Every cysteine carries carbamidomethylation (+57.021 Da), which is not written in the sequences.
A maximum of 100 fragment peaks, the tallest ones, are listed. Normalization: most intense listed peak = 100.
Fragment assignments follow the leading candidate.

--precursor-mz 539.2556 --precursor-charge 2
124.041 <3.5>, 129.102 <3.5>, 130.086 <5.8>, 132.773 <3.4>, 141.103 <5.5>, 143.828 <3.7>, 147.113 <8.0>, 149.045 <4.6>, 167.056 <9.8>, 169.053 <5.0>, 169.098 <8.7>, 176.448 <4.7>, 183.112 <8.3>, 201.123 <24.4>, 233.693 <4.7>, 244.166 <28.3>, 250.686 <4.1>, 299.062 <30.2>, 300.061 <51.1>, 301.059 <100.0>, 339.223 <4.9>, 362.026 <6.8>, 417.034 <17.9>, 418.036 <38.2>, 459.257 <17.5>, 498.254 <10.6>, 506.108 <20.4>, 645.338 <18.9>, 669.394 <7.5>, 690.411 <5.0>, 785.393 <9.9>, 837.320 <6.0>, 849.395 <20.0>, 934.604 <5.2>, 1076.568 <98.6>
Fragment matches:
- 147.113: y1 +K
- 244.166: y2 +P
- 459.257: y4 +TN
- 645.338: y5 +W
- 849.395: y7 +GM[Oxidation]
- 129.102: y1-H2O
- 130.086: y1-NH3
- 785.393: y7-CH4SO
- 201.123: a2
Shortlist: {"EVGM[Oxidation]WTNPK": "99%"}
Modified residues: oxidation on M4
Precursor error: +0.5 ppm
Share of listed intensity explained: 23%
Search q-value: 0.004
Protein's organism: Trichoplusia ni
Order not fixed by the main ion series: E1-V2, G3-M4, T6-N7

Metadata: The study's record names Spodoptera frugiperda and Trichoplusia ni. Recorded for this sample: strain: High Five; material: cells; extract: tryptic peptides, high pH reversed-phase prefractionated; method: MaxQuant Andromeda peak list, HCD FTMS. The digesting enzyme was trypsin. The peak lists were processed by MaxQuant, which moves fragments of known charge to their 1+ m/z.